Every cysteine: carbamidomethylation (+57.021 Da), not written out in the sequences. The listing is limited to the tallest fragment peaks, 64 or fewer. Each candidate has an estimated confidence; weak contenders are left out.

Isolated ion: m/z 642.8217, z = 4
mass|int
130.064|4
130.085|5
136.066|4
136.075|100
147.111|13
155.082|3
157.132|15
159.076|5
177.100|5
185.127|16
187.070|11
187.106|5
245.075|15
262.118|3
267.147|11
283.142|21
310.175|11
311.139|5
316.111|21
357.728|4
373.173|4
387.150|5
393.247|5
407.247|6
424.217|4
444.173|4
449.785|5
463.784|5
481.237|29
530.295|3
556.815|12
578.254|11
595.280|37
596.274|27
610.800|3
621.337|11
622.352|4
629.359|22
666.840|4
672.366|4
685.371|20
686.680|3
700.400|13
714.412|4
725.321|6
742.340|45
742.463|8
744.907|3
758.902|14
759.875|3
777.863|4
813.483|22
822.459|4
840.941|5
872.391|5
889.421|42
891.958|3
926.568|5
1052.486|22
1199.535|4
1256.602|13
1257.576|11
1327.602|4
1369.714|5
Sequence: KKSADVLALADEAGFYFFNGNYK (confidence 0.99)
PTMs: none
Formula: C120H174N28O35
Share of listed intensity explained: 78%
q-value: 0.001
Order taken from the database: K2-D5, L7-A8, A10-D11, A13-G14
Explained peaks: 147.111: y1, 310.175: y2, 424.217: y3, 481.237: y4, 595.280: y5, 742.340: y6, 889.421: y7, 1052.486: y8, 1199.535: y9, 1327.602: y11, 610.800: y22(4+), 530.295: b5, 629.359: b6, 813.483: b8, 407.247: b8(2+), 926.568: b9, 463.784: b9(2+), 556.815: b11(2+), 621.337: b12(2+), 1369.714: b14, 685.371: b14(2+), 758.902: b15(2+), 130.085: y1-17, 578.254: y5-17, 725.321: y6-17, 872.391: y7-17, 157.132: LA-28 internal, 159.076: SA internal, 185.127: LA internal, 187.070: AD internal, 245.075: DE internal, 262.118: FN internal, 283.142: FY-28 internal, 311.139: FY internal, 316.111: ADE internal, 373.173: SADV internal, 387.150: ADEA internal, 136.075: imm. Y

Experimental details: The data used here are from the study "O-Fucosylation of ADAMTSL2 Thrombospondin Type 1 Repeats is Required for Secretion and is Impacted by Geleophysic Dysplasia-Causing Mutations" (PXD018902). The sample was sourced from Mus musculus. Experimental condition: strain: HEK293T (expression host); material: purified recombinant ADAMTSL2-Myc-6xHis protein. The sample was digested using trypsin. How were the spectra acquired? On Q Exactive, using HCD.